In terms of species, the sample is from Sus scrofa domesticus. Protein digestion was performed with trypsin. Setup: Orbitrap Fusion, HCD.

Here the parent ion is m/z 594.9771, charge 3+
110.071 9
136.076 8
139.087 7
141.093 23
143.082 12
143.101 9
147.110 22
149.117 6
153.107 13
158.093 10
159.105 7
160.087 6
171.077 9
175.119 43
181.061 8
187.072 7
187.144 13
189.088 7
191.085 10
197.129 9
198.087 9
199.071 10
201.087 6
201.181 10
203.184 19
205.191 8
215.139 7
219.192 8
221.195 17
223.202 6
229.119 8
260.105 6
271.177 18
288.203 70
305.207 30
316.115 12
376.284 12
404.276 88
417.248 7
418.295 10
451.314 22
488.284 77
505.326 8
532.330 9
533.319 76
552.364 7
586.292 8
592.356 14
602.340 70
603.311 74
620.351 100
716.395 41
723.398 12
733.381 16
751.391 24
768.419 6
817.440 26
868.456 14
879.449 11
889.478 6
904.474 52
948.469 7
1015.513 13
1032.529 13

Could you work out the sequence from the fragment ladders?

At charge 3+, a precursor m/z of 594.9771 gives a neutral mass of 1781.909 Da.

y ions: C-terminus first, starting mass water plus a proton (19.018):
y1 175.119: +156.101 = R
y2 288.203: +113.084 = L/I
y3 417.248: +129.045 = E
y4 488.284: +71.036 = A
y5 603.311: +115.027 = D
y6 716.395: +113.084 = L/I
y7 817.440: +101.045 = T
y8 904.474: +87.034 = S
y9 1032.529: +128.055 = Q
The whole peptide (MH+) lies 750.39 above the last y ion, matching a stretch that the mass alone does not identify

b series, N-terminal residue first, counted from a proton (1.007):
b1 404.276: +403.269 = V with the terminal +304.21
b2 533.319: +129.043 = E
b3 620.351: +87.032 = S
b4 751.391: +131.040 = M
b5 879.449: +128.058 = Q

The matched peptide reads (+304.21)-VESMQSTLDAEIR and has a calculated mass of 1781.914 Da. The mass differences alone cannot distinguish L from I.

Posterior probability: 0.99
Labelled peaks: y1 at 175.119, y2 at 288.203, y3 at 417.248, y4 at 488.284, y5 at 603.311, y6 at 716.395, y7 at 817.440, y8 at 904.474, y9 at 1032.529, b1 at 404.276, b2 at 533.319, b3 at 620.351, b4 at 751.391, b5 at 879.449, y1-NH3 at 158.093, y2-NH3 at 271.177, y5-NH3 at 586.292, y9-NH3 at 1015.513, b3-H2O at 602.340, b4-H2O at 733.381, b6-H2O at 948.469, a1 at 376.284, a2 at 505.326, a3 at 592.356, a4 at 723.398, internal-ST-H2O at 171.077, internal-DA at 187.072, internal-TL-CO at 187.144, internal-ST at 189.088, internal-TL-H2O at 197.129, internal-AE at 201.087, internal-TL at 215.139, internal-LD at 229.119, internal-MQ at 260.105, internal-DAE at 316.115